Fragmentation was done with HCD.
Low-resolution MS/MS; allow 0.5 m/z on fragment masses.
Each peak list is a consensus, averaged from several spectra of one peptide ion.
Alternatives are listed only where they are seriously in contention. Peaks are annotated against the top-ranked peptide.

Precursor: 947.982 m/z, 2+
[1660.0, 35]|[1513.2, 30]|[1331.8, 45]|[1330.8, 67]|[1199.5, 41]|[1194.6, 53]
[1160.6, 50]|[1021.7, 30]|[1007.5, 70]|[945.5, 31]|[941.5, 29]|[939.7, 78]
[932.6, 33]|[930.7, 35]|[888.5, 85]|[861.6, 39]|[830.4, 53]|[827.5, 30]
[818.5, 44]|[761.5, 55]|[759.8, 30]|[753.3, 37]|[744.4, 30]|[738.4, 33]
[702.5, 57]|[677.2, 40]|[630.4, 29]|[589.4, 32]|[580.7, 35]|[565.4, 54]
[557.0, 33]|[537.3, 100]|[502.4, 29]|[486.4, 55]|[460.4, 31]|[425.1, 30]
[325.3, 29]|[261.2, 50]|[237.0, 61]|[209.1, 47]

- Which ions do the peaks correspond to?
  261.2 y2, 537.3 y4, 1007.5 y10, 1330.8 y12, 830.4 y15++, 237.0 b2, 565.4 b5, 702.5 b6, 888.5 b7, 945.5 b8, 1160.6 b11, 761.5 b14++, 209.1 a2, 1331.8 y12 isotope

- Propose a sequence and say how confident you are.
  HVSQLHWGGGTPTYLNK
Probability: 0.99

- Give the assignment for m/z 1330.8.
  m/z 1330.8 = y12; the last 12 residues (HWGGGTPTYLNK), charge 1+.

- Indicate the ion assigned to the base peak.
  Ion: y4. m/z: 537.3. Corresponds to the last 4 residues (YLNK), charge 1+.

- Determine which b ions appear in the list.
  b2, b5, b6, b7, b8, b11 and b14.